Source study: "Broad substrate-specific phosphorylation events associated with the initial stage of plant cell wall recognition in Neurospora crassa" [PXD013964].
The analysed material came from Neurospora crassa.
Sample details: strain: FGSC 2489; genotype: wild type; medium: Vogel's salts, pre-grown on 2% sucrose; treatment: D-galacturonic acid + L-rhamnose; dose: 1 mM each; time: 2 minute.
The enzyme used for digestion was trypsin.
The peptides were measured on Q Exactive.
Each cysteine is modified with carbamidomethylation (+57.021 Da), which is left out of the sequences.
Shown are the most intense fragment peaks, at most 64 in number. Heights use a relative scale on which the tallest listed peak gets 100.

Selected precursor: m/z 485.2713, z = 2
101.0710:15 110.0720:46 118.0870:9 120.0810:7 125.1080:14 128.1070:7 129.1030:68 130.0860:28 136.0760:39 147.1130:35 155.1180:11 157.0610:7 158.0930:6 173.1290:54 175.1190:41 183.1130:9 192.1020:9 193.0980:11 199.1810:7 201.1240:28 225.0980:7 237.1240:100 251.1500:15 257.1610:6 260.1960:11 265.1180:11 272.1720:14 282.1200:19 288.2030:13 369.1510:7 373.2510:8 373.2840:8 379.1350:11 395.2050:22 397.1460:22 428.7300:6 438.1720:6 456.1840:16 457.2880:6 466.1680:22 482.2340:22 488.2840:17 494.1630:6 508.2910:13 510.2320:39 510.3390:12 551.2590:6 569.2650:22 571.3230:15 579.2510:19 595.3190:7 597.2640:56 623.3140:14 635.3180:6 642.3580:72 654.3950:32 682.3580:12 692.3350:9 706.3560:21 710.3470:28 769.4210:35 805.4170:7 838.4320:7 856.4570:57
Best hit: LSDGSHLLK (secure)
Formula: C42H72N12O14
Error: -1.1 ppm
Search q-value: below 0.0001
Species: Neurospora crassa
Observed mass: 968.528 Da
Peak annotations:
147.1130  y1
260.1960  y2
373.2840  y3
510.3390  y4
654.3950  y6
769.4210  y7
856.4570  y8
428.7300  y8²⁺
201.1240  b2
597.2640  b6
710.3470  b7
129.1030  y1-H2O
130.0860  y1-NH3
183.1130  b2-H2O
579.2510  b6-H2O
692.3350  b7-H2O
805.4170  b8-H2O
173.1290  a2
569.2650  a6
282.1200  int. GSH
395.2050  int. GSHL
397.1460  int. DGSH
110.0720  immonium H